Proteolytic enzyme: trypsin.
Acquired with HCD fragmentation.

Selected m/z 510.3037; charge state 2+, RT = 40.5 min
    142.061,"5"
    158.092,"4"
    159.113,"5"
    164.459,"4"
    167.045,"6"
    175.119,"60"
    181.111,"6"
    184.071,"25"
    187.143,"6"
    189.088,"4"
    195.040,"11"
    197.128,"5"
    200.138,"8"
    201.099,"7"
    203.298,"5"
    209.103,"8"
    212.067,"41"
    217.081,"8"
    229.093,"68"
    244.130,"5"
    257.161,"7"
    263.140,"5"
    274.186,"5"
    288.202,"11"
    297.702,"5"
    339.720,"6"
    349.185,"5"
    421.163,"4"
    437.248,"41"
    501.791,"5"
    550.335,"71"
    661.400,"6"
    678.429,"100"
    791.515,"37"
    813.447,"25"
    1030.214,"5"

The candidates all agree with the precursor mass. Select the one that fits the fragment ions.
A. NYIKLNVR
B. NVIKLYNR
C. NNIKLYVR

Best fit: C
b and y ions matched to peaks: 2 for A, 1 for B and 8 for C.

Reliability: firm, 99%
Identified fragments: [(158.092, "y1-NH3"), (175.119, "y1"), (201.099, "a2"), (212.067, "b2-NH3"), (229.093, "b2"), (257.161, "y2-NH3"), (263.140, "int YV"), (274.186, "y2"), (339.720, "y5²⁺"), (437.248, "y3"), (501.791, "parent-NH3²⁺"), (550.335, "y4"), (661.400, "y5-NH3"), (678.429, "y5"), (791.515, "y6")]